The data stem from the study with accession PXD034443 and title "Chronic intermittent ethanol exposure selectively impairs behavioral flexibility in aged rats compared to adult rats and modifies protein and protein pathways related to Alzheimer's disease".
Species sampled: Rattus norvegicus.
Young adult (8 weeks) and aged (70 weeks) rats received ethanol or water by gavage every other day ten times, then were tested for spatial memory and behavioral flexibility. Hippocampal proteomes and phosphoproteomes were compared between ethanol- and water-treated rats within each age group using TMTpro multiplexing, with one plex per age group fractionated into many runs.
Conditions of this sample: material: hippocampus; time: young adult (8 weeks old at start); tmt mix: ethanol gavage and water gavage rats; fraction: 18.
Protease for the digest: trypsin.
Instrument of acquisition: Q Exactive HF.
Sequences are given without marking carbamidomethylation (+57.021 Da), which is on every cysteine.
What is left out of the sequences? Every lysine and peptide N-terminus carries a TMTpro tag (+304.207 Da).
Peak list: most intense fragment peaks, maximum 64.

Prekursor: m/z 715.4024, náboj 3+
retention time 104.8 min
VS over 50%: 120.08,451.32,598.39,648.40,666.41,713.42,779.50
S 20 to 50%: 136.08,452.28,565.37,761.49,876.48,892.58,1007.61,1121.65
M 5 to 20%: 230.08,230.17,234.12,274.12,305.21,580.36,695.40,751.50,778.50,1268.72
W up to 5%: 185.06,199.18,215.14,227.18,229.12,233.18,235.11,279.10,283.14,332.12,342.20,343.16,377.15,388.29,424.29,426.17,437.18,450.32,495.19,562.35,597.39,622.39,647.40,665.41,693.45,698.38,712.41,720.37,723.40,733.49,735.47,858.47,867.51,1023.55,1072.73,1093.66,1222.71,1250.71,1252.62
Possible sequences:
1. FITLIDNFYDFK, probability 0.99
PTMs: only the fixed ones | Chemical formula: C92[13C]14H156N16[15N]4O26 | Theoretical neutral mass: 2143.1851 Da | Precursor error: +0.1 ppm | Explained intensity: 87% | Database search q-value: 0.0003
Annotated peaks: 120.08 [imm F] | 136.08 [imm Y] | 199.18 [int. LI-CO] | 215.14 [int. IT] | 227.18 [int. LI] | 229.12 [int. ID] | 230.08 [int. DN] | 279.10 [int. YD] | 305.21 [cleaved tag] | 342.20 [int. LID] | 343.16 [int. IDN] | 377.15 [int. DNF] | 424.29 [a1] | 426.17 [int. FYD] | 451.32 [y1] | 452.28 [b1] | 565.37 [b2] | 598.39 [y2] | 648.40 [b3-H2O] | 666.41 [b3] | 695.40 [y3-H2O] | 713.42 [y3] | 751.50 [a4] | 761.49 [b4-H2O] | 779.50 [b4] | 858.47 [y4-H2O] | 876.48 [y4] | 892.58 [b5] | 1007.61 [b6] | 1023.55 [y5] | 1093.66 [a7] | 1121.65 [b7] | 1250.71 [b8-H2O] | 1252.62 [y7] | 1268.72 [b8]